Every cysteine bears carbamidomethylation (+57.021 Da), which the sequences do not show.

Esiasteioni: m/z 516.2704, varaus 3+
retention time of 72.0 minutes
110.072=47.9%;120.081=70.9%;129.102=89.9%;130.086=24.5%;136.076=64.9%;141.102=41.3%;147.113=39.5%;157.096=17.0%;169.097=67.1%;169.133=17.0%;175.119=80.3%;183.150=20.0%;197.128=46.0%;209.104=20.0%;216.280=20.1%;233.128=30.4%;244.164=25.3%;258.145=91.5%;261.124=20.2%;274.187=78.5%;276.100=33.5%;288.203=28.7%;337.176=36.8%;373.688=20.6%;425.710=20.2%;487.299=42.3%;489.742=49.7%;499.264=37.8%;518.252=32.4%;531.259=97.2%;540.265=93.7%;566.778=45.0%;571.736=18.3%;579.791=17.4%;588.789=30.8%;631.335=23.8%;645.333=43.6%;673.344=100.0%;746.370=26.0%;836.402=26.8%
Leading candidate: RAEGLGHEQTPLPAA
How sure: 0.80
Other possibilities: something unlisted - 0.20
Ions assigned:
110.072=47.9% [Imm-H];120.081=70.9% [none];129.102=89.9% [none];130.086=24.5% [none];136.076=64.9% [none];141.102=41.3% [none];147.113=39.5% [none];157.096=17.0% [none];169.097=67.1% [none];169.133=17.0% [none];175.119=80.3% [none];183.150=20.0% [none];197.128=46.0% [none];209.104=20.0% [none];216.280=20.1% [none];233.128=30.4% [none];244.164=25.3% [none];258.145=91.5% [y_3];261.124=20.2% [none];274.187=78.5% [none];276.100=33.5% [none];288.203=28.7% [none];337.176=36.8% [none];373.688=20.6% [none];425.710=20.2% [b_8^2];487.299=42.3% [none];489.742=49.7% [b_9^2];499.264=37.8% [none];518.252=32.4% [none];531.259=97.2% [b_10-H2O^2];540.265=93.7% [b_10^2];566.778=45.0% [none];571.736=18.3% [none];579.791=17.4% [b_11-H2O^2];588.789=30.8% [b_11^2];631.335=23.8% [none];645.333=43.6% [b_12^2];673.344=100.0% [none];746.370=26.0% [none];836.402=26.8% [none]

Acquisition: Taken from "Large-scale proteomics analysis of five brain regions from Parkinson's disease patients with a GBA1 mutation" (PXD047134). Species sampled: Homo sapiens. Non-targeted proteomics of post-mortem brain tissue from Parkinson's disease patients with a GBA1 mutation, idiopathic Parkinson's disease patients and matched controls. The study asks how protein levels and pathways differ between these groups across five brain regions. The sample: material: brain tissue; clinical group: control. Enzyme used for proteolysis: trypsin. The mass spectrometer used was Q Exactive HF, with HCD as the fragmentation method.